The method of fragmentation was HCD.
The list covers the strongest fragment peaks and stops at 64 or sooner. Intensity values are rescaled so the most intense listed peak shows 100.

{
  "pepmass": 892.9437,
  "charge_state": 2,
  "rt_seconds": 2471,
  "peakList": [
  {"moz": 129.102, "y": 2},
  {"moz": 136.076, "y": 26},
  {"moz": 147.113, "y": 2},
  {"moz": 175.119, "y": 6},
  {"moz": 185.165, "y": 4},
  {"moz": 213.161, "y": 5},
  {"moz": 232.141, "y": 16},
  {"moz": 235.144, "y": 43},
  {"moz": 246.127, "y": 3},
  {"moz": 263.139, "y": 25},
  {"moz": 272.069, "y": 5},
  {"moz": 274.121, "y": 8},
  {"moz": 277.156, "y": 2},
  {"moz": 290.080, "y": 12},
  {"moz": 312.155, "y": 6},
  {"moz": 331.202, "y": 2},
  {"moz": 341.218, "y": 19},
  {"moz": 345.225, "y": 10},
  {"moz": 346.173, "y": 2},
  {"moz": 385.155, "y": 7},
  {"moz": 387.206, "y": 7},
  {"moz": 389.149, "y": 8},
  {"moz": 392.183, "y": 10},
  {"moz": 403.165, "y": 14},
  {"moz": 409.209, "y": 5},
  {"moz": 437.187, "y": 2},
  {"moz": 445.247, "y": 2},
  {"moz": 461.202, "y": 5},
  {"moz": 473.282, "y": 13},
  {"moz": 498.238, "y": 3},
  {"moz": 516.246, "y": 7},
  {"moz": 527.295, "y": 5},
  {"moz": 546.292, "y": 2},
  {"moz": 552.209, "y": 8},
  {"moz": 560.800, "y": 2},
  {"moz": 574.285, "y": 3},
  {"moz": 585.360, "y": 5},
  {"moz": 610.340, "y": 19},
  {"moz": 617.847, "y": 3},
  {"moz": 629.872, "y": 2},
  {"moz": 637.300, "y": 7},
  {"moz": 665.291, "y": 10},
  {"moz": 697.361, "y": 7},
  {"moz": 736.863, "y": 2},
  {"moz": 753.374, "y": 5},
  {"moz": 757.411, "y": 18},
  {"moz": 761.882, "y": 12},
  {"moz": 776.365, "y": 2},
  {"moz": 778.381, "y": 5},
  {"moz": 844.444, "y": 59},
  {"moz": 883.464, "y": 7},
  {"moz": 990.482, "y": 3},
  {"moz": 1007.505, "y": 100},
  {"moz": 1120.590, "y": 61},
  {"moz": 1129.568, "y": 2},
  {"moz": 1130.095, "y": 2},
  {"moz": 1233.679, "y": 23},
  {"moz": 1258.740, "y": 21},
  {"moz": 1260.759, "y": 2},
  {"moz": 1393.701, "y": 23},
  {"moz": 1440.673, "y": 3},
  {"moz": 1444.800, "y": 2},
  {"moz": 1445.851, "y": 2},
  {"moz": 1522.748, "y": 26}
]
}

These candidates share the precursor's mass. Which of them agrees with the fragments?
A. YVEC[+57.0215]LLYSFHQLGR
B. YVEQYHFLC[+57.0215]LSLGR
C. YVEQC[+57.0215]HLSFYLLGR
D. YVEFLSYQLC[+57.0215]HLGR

Selected: A, YVEC[+57.0215]LLYSFHQLGR. Matched b and y ions stand at 21 for A, 10 for B, 10 for C and 11 for D.

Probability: 0.99
Fragment matches:
136.076: imm(Y)
175.119: y1
232.141: y2
235.144: a2
246.127: C[+57.0215]L-CO internal
263.139: b2
272.069: EC[+57.0215]-H2O internal
274.121: C[+57.0215]L internal
277.156: LY internal
290.080: EC[+57.0215] internal
345.225: y3
385.155: EC[+57.0215]L-H2O internal
387.206: C[+57.0215]LL internal
389.149: VEC[+57.0215] internal
392.183: b3
403.165: EC[+57.0215]L internal
473.282: y4
516.246: EC[+57.0215]LL internal
552.209: b4
560.800: y9(2+)
610.340: y5
637.300: a5
665.291: b5
697.361: y11(2+)
753.374: y12-NH3(2+)
757.411: y6
761.882: y12(2+)
778.381: b6
844.444: y7
990.482: y8-NH3
1007.505: y8
1120.590: y9
1233.679: y10
1393.701: y11
1440.673: b11
1522.748: y12